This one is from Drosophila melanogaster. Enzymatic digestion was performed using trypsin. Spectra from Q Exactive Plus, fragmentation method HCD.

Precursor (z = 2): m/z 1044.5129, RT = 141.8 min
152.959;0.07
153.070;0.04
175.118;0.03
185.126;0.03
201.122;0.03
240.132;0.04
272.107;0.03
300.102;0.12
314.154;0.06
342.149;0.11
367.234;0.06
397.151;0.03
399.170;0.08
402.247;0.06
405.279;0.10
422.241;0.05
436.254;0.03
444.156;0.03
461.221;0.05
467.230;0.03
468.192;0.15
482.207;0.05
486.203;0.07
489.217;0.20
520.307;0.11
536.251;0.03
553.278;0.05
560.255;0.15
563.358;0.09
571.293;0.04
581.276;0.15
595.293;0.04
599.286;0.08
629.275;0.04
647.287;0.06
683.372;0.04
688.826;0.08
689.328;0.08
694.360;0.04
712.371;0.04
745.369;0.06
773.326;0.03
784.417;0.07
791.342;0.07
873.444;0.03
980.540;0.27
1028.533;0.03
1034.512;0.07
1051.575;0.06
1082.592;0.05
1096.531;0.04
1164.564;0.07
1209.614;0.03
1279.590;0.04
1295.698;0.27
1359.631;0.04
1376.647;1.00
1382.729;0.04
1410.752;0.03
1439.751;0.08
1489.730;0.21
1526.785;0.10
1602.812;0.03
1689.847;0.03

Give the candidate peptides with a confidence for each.
AC(nem)VSILPDEGTFNVDNIR
Certainty: 99%
Close rivals: nothing close

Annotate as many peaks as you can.
- 175.118: y1
- 201.122: int. SI
- 272.107: a2
- 300.102: b2
- 399.170: b3
- 402.247: y3
- 468.192: b4-H2O
- 486.203: b4
- 571.293: a5
- 581.276: b5-H2O
- 599.286: b5
- 688.826: y12++
- 689.328: y12++ 13C
- 694.360: b6-H2O
- 712.371: b6
- 745.369: y13++
- 1164.564: y10
- 1279.590: y11
- 1359.631: y12-NH3
- 1376.647: y12
- 1489.730: y13
- 1602.812: y14
- 1689.847: y15

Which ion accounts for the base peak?
Assignment for m/z 1376.647: y12, i.e. the last 12 residues (PDEGTFNVDNIR), charge 1+.

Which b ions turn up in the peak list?
b2, b3, b4, b5 and b6.